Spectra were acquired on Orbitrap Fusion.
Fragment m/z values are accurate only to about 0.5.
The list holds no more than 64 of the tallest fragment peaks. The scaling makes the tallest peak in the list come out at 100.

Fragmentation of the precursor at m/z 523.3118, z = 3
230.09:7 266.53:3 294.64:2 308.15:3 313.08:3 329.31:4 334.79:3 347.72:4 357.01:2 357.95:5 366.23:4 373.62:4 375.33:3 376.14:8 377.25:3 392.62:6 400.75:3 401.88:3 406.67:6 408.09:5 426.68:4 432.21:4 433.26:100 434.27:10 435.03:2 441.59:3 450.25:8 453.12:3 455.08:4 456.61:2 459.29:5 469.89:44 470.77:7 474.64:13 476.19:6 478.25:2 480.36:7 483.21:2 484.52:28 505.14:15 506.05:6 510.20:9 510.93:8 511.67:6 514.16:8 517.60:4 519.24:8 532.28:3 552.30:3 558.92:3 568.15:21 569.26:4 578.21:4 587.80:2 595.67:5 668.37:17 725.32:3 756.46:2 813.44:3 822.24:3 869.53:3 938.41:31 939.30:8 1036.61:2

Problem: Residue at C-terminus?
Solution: Residue: lysine (K).

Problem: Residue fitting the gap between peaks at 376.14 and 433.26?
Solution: The residue matching the gap of 57.12 is glycine (G), residue mass 57.02.

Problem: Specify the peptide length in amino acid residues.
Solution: A total of 11 residues.

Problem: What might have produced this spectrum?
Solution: (tmt)-LVLLGSGS(ph)VGK(tmt), probability 0.95; else (tmt)-LVLLGS(ph)GSVGK(tmt), probability 0.05

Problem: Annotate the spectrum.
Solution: 376.14 y1, 377.25 y1 M+1, 433.26 y2, 434.27 y2 M+1, 469.89 b8-H3PO4++, 510.20 b8-H2O++ or b8-NH3++, 532.28 y3, 568.15 b9++, 668.37 b4, 725.32 b5, 869.53 b7, 938.41 b8-H3PO4, 939.30 b8-H3PO4 M+1, 1036.61 b8